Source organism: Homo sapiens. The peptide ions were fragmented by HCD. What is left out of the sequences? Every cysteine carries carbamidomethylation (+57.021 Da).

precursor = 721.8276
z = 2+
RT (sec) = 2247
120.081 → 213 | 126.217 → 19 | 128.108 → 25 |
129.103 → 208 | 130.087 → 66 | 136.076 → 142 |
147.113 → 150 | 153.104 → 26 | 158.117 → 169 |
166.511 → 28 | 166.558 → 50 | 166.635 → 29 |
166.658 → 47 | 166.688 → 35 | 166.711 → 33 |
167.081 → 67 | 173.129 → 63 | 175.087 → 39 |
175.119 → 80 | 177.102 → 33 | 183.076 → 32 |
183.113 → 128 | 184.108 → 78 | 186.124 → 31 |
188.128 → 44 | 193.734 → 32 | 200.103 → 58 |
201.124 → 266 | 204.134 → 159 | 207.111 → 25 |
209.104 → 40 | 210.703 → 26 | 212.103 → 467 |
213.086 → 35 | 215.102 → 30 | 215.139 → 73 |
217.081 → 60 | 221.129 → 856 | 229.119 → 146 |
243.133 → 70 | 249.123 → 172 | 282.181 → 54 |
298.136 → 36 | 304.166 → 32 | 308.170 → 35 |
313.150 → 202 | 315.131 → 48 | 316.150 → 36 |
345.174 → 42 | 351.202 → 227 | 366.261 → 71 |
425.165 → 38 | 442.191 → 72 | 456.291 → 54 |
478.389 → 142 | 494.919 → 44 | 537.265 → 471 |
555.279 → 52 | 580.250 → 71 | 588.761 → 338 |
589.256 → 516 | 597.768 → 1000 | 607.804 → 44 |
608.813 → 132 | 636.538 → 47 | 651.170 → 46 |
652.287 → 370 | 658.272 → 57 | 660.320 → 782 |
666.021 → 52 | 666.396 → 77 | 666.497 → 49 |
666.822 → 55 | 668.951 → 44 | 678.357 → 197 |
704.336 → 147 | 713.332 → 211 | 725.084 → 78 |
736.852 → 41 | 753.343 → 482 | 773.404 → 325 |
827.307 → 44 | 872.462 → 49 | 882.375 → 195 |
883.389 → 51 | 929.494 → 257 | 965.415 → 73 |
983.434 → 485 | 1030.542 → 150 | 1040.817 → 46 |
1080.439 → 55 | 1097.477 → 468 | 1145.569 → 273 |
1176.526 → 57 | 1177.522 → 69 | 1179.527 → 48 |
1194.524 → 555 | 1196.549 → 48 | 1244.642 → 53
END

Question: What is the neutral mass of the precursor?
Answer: Neutral mass = 2 × (m/z − 1.00728) = 1441.641 Da.

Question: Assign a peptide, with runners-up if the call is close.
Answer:
- TFPNTETN[Deamidated]GEFGK	high, 99%

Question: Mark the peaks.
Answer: 147.113 [y1] | 204.134 [y2] | 351.202 [y3] | 537.265 [y5] | 652.287 [y6] | 753.343 [y7] | 882.375 [y8] | 983.434 [y9] | 1097.477 [y10] | 1194.524 [y11] | 597.768 [y11(2+)] | 249.123 [b2] | 129.103 [y1-H2O] | 130.087 [y1-NH3] | 186.124 [y2-H2O] | 965.415 [y9-H2O] | 1080.439 [y10-NH3] | 1176.526 [y11-H2O] | 588.761 [y11-H2O(2+)] | 589.256 [y11-NH3(2+)] | 221.129 [a2] | 184.108 [int. PN-CO] | 212.103 [int. PN] | 217.081 [int. TN[Deamidated]] | 313.150 [int. PNT] | 442.191 [int. PNTE] | 658.272 [int. PNTETN[Deamidated]] | 120.081 [imm(F)] | 1177.522 [y11-H2O+i]

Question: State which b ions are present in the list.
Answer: b2.

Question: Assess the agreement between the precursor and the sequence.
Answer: The error is +3.1 ppm, given a calculated m/z of 721.8253.

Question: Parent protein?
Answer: Heterogeneous nuclear ribonucleoprotein K (HNRNPK, P61978), residues 9 to 21.